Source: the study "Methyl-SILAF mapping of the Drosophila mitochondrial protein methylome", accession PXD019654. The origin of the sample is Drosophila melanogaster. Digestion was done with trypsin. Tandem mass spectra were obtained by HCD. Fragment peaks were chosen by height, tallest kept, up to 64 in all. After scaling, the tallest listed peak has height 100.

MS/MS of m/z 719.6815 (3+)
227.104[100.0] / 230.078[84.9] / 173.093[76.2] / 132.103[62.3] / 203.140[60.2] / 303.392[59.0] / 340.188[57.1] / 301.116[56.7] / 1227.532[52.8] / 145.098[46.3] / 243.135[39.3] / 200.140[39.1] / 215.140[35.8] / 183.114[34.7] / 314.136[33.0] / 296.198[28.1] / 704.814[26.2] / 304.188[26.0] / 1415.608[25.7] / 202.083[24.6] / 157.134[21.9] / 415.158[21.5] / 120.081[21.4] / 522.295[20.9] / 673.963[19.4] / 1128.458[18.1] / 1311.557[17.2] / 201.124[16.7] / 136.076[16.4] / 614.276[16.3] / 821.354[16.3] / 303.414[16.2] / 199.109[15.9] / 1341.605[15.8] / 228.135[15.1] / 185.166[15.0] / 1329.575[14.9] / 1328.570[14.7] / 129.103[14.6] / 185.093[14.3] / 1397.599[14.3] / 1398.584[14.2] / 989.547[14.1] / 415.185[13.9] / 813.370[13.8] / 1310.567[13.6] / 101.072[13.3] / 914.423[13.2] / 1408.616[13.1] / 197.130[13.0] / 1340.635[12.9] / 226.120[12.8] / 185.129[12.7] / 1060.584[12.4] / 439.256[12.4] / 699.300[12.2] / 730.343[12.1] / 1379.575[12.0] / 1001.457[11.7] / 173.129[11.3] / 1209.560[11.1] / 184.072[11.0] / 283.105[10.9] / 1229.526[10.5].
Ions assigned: 132.103 -> y1 +L; 203.140 -> y2 +A; 304.188 -> y3 +T; 230.078 -> b2 +ND; 301.116 -> b3 +A; 415.158 -> b4 +N; 821.354 -> b8; 1128.458 -> b10 +C[+57.0215]F; 1227.532 -> b11 +V; 1328.570 -> b12 +T; 1415.608 -> b13 +S; 185.129 -> y2-H2O; 283.105 -> b3-H2O; 1310.567 -> b12-H2O; 1311.557 -> b12-NH3; 1397.599 -> b13-H2O; 1398.584 -> b13-NH3; 699.300 -> b13-H2O^2; 202.083 -> a2; 314.136 -> internal SPE; 340.188 -> internal PEL; 415.185 -> internal TSPE; 439.256 -> internal PELV; 120.081 -> immonium F; 1329.575 -> b12 isotope
Matches:
1. NDANPATHC[+57.0215]FVTSPELVTAL	99%
Monoisotopic mass: 2156.0208 Da | Precursor error: +0.9 ppm | Matched intensity: 44% | Bond coverage: 11 of 19 | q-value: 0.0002 | Protein: Aconitate hydratase, mitochondrial (mAcon1, Q9VIE8) | Position in protein: 488-507 | Taxon: Drosophila melanogaster | Observed mass: 2156.023 Da | Peptide ends: one end was not made by the enzyme